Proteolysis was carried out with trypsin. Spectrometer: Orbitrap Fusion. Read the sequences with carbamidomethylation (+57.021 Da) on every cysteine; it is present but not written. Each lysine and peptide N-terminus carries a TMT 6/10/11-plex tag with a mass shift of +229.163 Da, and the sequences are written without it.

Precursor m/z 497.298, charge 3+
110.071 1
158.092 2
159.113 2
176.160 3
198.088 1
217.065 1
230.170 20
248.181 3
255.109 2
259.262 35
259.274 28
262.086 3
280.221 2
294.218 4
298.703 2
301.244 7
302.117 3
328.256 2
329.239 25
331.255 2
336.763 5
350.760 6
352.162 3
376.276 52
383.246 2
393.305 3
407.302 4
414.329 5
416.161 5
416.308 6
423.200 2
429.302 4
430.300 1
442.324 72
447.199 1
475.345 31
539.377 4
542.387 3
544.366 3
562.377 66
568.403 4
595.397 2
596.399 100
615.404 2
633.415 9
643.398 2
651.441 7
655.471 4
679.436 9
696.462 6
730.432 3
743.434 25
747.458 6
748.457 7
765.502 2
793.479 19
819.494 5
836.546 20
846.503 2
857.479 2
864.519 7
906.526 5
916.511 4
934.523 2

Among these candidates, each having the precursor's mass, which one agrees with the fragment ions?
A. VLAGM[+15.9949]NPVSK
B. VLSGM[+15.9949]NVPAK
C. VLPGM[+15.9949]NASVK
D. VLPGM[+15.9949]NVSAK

(C)
Matched b and y ions by option: 4 for A, 4 for B, 11 for C and 9 for D.

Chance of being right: 0.99
Labelled peaks: 376.276 y1 +K, 475.345 y2 +V, 562.377 y3 +S, 633.415 y4 +A, 747.458 y5 +N, 329.239 b1 +V, 442.324 b2 +L, 539.377 b3 +P, 596.399 b4 +G, 743.434 b5 +M[+15.9949], 857.479 b6 +N, 544.366 y3-H2O, 615.404 y4-H2O, 730.432 y5-NH3, 679.436 b5-CH4SO, 793.479 b6-CH4SO, 864.519 b7-CH4SO, 301.244 a1, 414.329 a2, 568.403 a4, 262.086 internal M[+15.9949]N, 302.117 internal PGM[+15.9949], 416.161 internal PGM[+15.9949]N, 230.170 cleaved tag